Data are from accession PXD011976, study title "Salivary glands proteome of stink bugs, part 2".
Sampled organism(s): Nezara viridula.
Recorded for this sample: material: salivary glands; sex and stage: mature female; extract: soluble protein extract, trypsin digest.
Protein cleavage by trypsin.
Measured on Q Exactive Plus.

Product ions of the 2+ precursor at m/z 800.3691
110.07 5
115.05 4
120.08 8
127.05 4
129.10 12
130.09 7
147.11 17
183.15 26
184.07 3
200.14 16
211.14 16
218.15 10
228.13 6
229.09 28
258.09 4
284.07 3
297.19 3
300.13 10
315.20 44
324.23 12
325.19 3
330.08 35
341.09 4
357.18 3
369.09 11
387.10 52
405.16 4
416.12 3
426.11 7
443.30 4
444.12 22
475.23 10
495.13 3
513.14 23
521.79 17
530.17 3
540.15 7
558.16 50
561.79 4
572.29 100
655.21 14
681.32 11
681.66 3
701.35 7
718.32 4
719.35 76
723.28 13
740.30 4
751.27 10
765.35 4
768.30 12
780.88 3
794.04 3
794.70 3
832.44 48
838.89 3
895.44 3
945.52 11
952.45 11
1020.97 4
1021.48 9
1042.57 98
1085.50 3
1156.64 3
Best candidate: C[+39.9949]DAGGNPILFPC[+57.0215]PAK
Confidence: 70%
Could also be: another sequence or form, 30%
Annotated peaks: y(1) = 147.11, y(2) = 218.15, y(3) = 315.20, y(4) = 475.23, y(5) = 572.29, y(6) = 719.35, y(7) = 832.44, y(8) = 945.52, y(9) = 1042.57, y(9)(2+) = 521.79, b(3) = 330.08, b(4) = 387.10, b(5) = 444.12, b(6) = 558.16, b(7) = 655.21, b(8) = 768.30, y(1)-H2O = 129.10, y(1)-NH3 = 130.09, y(2)-H2O = 200.14, y(3)-H2O = 297.19, b(4)-H2O = 369.09, b(5)-H2O = 426.11, b(6)-H2O = 540.15, b(8)-NH3 = 751.27, a(5) = 416.12, a(8) = 740.30, internal GG = 115.05, internal PI-CO = 183.15, internal PI = 211.14, internal GGN = 229.09, internal PC[+57.0215] = 258.09, internal AGGN = 300.13, internal PIL = 324.23, internal NPI = 325.19, internal FPC[+57.0215] = 405.16, F immonium = 120.08